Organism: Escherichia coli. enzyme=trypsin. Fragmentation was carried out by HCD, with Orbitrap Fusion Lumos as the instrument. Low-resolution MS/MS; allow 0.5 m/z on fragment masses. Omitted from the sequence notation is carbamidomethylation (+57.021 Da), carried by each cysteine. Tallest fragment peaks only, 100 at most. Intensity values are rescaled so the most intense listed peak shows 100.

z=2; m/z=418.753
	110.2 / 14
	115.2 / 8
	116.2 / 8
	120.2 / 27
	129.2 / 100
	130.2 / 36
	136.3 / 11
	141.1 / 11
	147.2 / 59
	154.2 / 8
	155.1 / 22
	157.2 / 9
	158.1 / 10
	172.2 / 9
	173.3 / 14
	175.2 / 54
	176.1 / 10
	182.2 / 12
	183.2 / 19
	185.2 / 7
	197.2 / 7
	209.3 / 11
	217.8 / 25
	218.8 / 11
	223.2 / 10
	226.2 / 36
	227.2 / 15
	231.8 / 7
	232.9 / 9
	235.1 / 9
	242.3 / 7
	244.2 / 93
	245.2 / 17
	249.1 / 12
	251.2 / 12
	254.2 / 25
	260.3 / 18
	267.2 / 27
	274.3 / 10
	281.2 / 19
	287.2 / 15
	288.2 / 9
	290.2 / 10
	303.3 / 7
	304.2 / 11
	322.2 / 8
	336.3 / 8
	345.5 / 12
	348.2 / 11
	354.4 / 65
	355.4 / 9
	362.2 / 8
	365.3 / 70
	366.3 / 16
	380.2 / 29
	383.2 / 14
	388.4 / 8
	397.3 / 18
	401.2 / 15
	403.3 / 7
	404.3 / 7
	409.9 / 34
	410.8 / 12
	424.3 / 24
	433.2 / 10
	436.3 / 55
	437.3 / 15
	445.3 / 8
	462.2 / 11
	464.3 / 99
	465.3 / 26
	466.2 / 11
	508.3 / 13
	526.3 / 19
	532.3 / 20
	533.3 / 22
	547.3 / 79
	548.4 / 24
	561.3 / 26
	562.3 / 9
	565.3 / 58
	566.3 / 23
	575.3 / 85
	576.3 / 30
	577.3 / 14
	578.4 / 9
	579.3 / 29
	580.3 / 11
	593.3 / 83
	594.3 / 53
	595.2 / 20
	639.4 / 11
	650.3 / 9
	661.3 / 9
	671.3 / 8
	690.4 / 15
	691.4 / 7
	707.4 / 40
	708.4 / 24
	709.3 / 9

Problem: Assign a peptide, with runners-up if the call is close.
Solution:
#1 EPRPLPK	high

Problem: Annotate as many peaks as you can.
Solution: 147.2: y1 | 244.2: y2 | 707.4: y6 | 354.4: y6 2+ | 383.2: b3 | 593.3: b5 | 690.4: b6 | 129.2: y1-H2O | 226.2: y2-H2O | 365.3: b3-H2O | 462.2: b4-H2O | 575.3: b5-H2O | 409.9: p-H2O 2+ | 576.3: b5-H2O iso1 | 691.4: b6 iso1

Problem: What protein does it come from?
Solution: Thymidylate synthase (thyA, P0A886), residues 223 to 229.

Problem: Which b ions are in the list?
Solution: b3, b5 and b6.